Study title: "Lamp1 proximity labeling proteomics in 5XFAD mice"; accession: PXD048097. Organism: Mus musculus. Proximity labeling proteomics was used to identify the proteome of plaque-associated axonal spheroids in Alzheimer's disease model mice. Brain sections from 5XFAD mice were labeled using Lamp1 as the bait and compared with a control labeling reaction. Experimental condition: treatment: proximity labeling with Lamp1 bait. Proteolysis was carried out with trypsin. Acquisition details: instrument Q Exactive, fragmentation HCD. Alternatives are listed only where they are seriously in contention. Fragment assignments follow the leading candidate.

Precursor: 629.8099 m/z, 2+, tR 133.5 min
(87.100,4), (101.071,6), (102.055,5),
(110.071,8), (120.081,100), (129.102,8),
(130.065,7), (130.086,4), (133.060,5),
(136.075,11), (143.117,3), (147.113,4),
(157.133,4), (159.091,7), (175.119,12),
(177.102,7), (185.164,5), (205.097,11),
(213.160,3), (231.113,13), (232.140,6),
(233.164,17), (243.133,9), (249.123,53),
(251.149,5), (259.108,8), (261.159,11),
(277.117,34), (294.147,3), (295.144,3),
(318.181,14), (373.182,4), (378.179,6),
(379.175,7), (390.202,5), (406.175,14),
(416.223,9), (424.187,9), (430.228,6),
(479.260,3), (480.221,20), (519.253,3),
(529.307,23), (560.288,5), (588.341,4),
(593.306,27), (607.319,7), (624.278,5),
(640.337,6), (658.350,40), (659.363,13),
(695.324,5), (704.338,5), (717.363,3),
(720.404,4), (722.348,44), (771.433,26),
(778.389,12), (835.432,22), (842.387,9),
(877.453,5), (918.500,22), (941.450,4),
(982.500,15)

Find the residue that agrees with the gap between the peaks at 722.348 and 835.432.
A difference of 113.084 is observed; it matches leucine or isoleucine (L/I), residue mass 113.084.

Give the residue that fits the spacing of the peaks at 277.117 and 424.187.
The interval measures 147.070 and matches phenylalanine (F), residue mass 147.068.

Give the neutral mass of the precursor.
Result 1257.605 Da; calc: (m/z − 1.00728) × 2.

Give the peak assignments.
102.055 [a1], 120.081 [F immonium], 175.119 [y1], 232.140 [y2], 233.164 [int. FL-CO], 243.133 [int. LE], 249.123 [a2], 259.108 [b2-H2O], 261.159 [int. FL], 277.117 [b2], 295.144 [int. FF], 379.175 [y3], 390.202 [int. FLE], 406.175 [b3-H2O], 416.223 [y4-CH4SO], 424.187 [b3], 480.221 [y4], 519.253 [b4-H2O], 529.307 [y5-CH4SO], 593.306 [y5], 658.350 [y6-CH4SO], 704.338 [y6-H2O], 722.348 [y6], 771.433 [y7-CH4SO], 835.432 [y7], 918.500 [y8-CH4SO], 982.500 [y8]

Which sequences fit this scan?
EFFLELTM[Oxidation]GR [very high, 99%]

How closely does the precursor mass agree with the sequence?
The calculated m/z comes out at 629.8105, for an error of -0.9 ppm.

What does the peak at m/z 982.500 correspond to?
That's y8 at m/z 982.500, in other words the last 8 residues (FLELTMGR), charge 1+.